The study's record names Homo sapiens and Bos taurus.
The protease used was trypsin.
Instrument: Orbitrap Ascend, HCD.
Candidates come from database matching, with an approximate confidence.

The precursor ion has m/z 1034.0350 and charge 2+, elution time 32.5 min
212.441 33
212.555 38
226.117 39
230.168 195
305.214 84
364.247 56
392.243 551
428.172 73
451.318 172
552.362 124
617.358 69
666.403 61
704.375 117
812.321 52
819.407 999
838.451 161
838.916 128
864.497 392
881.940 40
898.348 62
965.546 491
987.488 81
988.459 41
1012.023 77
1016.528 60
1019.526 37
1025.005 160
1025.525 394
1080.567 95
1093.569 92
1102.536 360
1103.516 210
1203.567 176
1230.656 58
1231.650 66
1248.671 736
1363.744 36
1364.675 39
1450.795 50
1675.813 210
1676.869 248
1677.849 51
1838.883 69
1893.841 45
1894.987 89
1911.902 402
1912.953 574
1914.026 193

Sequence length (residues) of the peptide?
It has 14 residues.

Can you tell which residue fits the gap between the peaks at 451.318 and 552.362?
Subtraction gives 101.044, which matches the residue mass of threonine (T) (101.048).

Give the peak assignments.
451.318: y(1)
552.362: y(2)
666.403: y(3)
864.497: y(5)
965.546: y(6)
1080.567: y(7)
1248.671: y(9)
1675.813: y(13)
392.243: b(1)
617.358: b(3)
704.375: b(4)
819.407: b(5)
987.488: b(7)
1102.536: b(8)
1203.567: b(9)
1230.656: y(9)-18
1231.650: y(9)-17
364.247: a(1)
1025.525: p-17^2
226.117: internal-PQ
428.172: internal-PQSD

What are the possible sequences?
#1 (tmtpro)-SPQSDPADTPTNTK(tmtpro): very strong